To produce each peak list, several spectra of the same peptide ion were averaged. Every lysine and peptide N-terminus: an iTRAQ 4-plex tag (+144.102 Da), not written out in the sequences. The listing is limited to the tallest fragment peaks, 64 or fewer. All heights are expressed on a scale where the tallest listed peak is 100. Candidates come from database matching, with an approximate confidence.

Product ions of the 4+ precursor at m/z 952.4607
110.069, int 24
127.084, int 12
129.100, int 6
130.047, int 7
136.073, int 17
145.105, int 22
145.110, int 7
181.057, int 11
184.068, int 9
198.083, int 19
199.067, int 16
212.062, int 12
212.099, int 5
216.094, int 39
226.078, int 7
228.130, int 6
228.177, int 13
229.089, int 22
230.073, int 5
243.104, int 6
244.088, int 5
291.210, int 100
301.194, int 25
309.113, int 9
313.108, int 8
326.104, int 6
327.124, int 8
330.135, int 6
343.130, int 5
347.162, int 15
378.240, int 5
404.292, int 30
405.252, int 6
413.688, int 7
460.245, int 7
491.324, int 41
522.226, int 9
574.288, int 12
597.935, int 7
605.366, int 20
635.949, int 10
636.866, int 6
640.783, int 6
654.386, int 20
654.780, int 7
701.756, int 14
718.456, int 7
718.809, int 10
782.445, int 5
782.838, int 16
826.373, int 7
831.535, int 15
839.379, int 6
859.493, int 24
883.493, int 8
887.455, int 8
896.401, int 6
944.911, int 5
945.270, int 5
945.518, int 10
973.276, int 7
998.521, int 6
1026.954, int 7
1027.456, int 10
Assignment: SDINHDSNSGHQQINNFIVNTNNTDTQYSLK
Est. probability: 0.99
Formula: C154[13C]6H248N48[15N]2O58
Identified fragments: [(110.069, "immonium H"), (136.073, "immonium Y"), (145.105, "whole tag"), (198.083, "internal-NT-H2O"), (216.094, "internal-NT"), (228.130, "internal-IN"), (229.089, "internal-NN"), (291.210, "y1"), (330.135, "internal-NTN"), (347.162, "b2"), (404.292, "y2"), (413.688, "b6 2+"), (460.245, "b3"), (491.324, "y3"), (522.226, "b13 3+"), (574.288, "b4"), (597.935, "b15 3+"), (635.949, "b16 3+"), (654.386, "y4"), (654.780, "b11 2+"), (718.809, "b12 2+"), (782.445, "y5"), (782.838, "b13 2+"), (826.373, "b6"), (839.379, "b14 2+"), (883.493, "y6"), (896.401, "b15 2+"), (944.911, "b16-NH3 2+"), (998.521, "y7"), (1026.954, "b17 2+"), (1027.456, "b8")]

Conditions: In terms of species, the sample is from Plasmodium falciparum. Ions fragmented via HCD.